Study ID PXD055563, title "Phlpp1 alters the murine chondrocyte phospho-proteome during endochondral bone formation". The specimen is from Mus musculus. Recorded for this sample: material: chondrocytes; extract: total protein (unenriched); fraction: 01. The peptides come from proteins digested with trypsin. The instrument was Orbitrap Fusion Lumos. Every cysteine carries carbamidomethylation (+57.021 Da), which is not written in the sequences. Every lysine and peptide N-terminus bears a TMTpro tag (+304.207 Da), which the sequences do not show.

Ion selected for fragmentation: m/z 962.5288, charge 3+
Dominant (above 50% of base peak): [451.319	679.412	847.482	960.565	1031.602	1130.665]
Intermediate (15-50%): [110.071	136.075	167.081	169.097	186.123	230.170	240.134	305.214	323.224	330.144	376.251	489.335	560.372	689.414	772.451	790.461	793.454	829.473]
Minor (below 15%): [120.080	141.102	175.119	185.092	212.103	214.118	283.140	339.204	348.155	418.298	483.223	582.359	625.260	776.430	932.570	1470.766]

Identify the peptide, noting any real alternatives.
ALAETGIAVPSYYNPAAVNPMK [0.99]

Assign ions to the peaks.
imm(Y) at 136.08; int(PA-CO) at 141.10; int(PS-H2O) at 167.08; int(PA) at 169.10; int(PS) at 185.09; int(VN-CO) at 186.12; int(NP) at 212.10; int(VN) at 214.12; int(PAA) at 240.13; int(NPA) at 283.14; intact tag at 305.21; int(PSY-H2O) at 330.14; int(PAAV) at 339.20; int(PSY) at 348.16; b1 at 376.25; y1 at 451.32; b2 at 489.34; b3 at 560.37; y2 at 582.36; int(PSYYN) at 625.26; y3 at 679.41; b4 at 689.41; b5-H2O at 772.45; y4-NH3 at 776.43; b5 at 790.46; y4 at 793.45; b6-H2O at 829.47; b6 at 847.48; a7 at 932.57; b7 at 960.57; b8 at 1031.60; b9 at 1130.67

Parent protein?
Arginine/serine-rich coiled-coil protein 2 (Rsrc2, A2RTL5), residues 248 to 269.

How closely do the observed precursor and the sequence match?
Calculated m/z 962.5291 implies an error of -0.3 ppm.

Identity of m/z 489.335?
The peak at m/z 489.335 comes from b2, that is, the first 2 residues (AL), charge 1+.

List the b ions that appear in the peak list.
b1, b2, b3, b4, b5, b6, b7, b8 and b9.